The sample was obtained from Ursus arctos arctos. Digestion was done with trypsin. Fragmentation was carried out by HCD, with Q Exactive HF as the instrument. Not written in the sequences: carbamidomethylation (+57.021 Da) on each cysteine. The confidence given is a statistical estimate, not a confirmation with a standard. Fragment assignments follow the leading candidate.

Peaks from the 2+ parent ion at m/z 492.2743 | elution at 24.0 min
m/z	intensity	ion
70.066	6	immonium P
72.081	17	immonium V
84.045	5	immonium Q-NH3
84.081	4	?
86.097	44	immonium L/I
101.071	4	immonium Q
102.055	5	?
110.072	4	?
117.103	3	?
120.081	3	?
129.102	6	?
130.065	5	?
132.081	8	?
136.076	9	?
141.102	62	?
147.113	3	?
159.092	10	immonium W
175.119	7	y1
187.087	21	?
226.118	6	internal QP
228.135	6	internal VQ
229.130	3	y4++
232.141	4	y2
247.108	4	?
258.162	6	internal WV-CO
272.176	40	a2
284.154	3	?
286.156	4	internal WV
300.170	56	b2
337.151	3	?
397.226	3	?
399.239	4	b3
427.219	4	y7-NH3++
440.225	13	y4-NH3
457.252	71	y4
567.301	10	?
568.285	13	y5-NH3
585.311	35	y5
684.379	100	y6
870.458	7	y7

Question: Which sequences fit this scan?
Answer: LWVQPQGR (prob. 99%)

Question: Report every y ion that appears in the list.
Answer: y1, y2, y4, y5, y6 and y7.

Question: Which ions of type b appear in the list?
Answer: b2 and b3.

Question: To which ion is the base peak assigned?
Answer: The signal at m/z 684.379 is annotated y6: the last 6 residues (VQPQGR), charge 1+.

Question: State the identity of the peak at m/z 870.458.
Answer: m/z 870.458 is identified as y7, representing the last 7 residues (WVQPQGR), charge 1+.